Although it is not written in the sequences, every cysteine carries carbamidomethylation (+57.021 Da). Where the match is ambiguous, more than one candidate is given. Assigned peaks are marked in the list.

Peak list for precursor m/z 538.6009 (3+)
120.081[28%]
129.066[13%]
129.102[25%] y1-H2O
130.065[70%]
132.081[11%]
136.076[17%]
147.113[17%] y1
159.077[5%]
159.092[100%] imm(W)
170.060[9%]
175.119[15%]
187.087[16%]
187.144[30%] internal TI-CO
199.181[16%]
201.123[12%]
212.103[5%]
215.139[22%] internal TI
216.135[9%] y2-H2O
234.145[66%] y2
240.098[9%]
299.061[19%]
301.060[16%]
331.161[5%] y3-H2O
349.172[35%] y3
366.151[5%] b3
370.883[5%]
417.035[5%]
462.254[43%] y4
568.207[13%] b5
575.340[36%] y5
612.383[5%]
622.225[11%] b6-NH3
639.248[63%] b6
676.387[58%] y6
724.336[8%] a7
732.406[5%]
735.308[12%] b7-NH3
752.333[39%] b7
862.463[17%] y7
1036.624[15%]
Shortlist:
1. NNHSDALWTIIDSK (prob. 0.99)
Monoisotopic mass: 1612.7845 Da | Precursor error: -2.3 ppm | Intensity explained: 67% | Backbone bonds with an ion: 10 of 13 | Order taken from the database: N1-H3, S4-D5

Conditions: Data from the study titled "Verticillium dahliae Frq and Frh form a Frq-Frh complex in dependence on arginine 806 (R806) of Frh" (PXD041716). This one is from Verticillium dahliae JR2. Conditions of this sample: strain: JR2; material: mycelium; medium: simulated xylem medium; time: 2 days; extract: GFP pull-down eluate. Peptides were produced with trypsin as the protease. Tandem mass spectra were obtained on Q Exactive HF. These are deconvoluted peaks, so an ion of higher charge, the precursor included, can appear at its 1+ m/z.